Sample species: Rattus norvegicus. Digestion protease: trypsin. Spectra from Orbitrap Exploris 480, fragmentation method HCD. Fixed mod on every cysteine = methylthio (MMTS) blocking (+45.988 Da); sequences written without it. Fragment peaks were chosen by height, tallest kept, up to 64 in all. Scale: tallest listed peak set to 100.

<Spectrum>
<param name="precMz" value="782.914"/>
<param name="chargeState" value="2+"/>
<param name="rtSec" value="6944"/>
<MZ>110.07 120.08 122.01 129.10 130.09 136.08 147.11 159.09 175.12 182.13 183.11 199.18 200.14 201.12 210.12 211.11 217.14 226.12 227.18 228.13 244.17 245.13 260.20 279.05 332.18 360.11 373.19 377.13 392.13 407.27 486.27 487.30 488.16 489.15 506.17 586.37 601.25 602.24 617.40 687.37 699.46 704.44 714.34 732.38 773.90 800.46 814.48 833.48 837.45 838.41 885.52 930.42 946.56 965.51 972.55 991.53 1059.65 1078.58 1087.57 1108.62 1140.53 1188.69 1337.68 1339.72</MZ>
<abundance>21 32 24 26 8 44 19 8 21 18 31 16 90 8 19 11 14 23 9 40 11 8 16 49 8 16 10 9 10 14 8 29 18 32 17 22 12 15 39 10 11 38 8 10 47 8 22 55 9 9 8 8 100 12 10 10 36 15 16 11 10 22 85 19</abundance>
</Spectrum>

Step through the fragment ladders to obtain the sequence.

At charge 2+, a precursor m/z of 782.914 gives a neutral mass of 1563.813 Da.

Starting from water plus a proton (19.018), the y series reads from the C-terminus:
y1 147.11: +128.09 = K
y2 260.20: +113.09 = L/I
y3 407.27: +147.07 = F
y5 617.40: +210.13 = a gap that could be L/I + P
y6 704.44: +87.04 = S
y7 833.48: +129.04 = E
y8 946.56: +113.08 = L/I
y9 1059.65: +113.09 = L/I
y10 1188.69: +129.04 = E
y11 1337.68: +148.99 = C(+45.99)
Going from the last y ion to the whole peptide (MH+): 227.14 = a gap that could be A + R, or L/I + N, or Q + V

Stepping through the b ions from the N-terminus, beginning from a proton (1.007):
b2 228.13: +227.12 = a gap that could be A + R, or L/I + N, or Q + V
b3 377.13: +149.00 = C(+45.99)
b4 506.17: +129.04 = E

Reading, N- to C-terminus: [227.12 Da]CELLES[210.13 Da]FLK (unresolved stretches are given as masses). Read L as L or I.

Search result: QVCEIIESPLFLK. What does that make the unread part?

The gap of 227.12 is QV, calculated 227.127.
The gap of 210.13 is PL, calculated 210.137.
Whole peptide: calculated 1563.804 Da, measured 1563.813.

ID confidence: 0.99
Fragment annotation:
y1 147.11
y2 260.20
y3 407.27
y5 617.40
y6 704.44
y7 833.48
y8 946.56
y9 1059.65
y10 1188.69
y11 1337.68
b2 228.13
b3 377.13
b4 506.17
y1-H2O 129.10
y1-NH3 130.09
b2-H2O 210.12
b2-NH3 211.11
b3-NH3 360.11
b4-H2O 488.16
b4-NH3 489.15
b5-H2O 601.25
b5-NH3 602.24
b10-H2O 1140.53
a2 200.14
p-H2O 2+ 773.90
internal II-CO 199.18
internal II 227.18
internal CE 279.05
internal CEI 392.13
imm. F 120.08